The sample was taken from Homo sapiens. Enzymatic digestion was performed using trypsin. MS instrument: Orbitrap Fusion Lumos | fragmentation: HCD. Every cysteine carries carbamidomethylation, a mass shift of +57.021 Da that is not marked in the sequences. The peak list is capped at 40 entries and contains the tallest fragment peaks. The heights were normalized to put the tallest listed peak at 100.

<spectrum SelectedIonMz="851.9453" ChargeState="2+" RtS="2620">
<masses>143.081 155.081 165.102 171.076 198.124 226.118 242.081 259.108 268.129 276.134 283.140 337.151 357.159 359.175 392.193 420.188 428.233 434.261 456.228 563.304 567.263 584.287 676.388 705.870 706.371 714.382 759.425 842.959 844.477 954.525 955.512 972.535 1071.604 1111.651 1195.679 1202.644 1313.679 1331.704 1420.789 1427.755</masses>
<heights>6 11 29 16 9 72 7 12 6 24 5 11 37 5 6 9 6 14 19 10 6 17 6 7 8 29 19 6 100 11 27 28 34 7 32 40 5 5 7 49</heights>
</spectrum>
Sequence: FQPQMVQPALESSLK
ID confidence: high
Modified residues: none; Precursor error: +0.0 ppm; Explained intensity: 74%; Backbone bonds with an ion: 8 of 14; Protein match: Aldo-keto reductase family 1 member C4 (AKR1C4, P17516); Observed mass: 1701.876 Da
Matched peaks:
m/z 198.124: int(QP-CO)
m/z 226.118: int(QP)
m/z 259.108: b2-NH3
m/z 276.134: b2
m/z 357.159: int(PQM)
m/z 359.175: int(QMV)
m/z 434.261: y4
m/z 456.228: int(PQMV)
m/z 563.304: y5
m/z 584.287: int(PQMVQ)
m/z 676.388: y6
m/z 705.870: y13-NH3^2+
m/z 706.371: y13-NH3^2+ isotope
m/z 714.382: y13^2+
m/z 844.477: y8
m/z 954.525: y9-H2O
m/z 955.512: y9-NH3
m/z 972.535: y9
m/z 1071.604: y10
m/z 1202.644: y11
m/z 1313.679: y12-NH3
m/z 1427.755: y13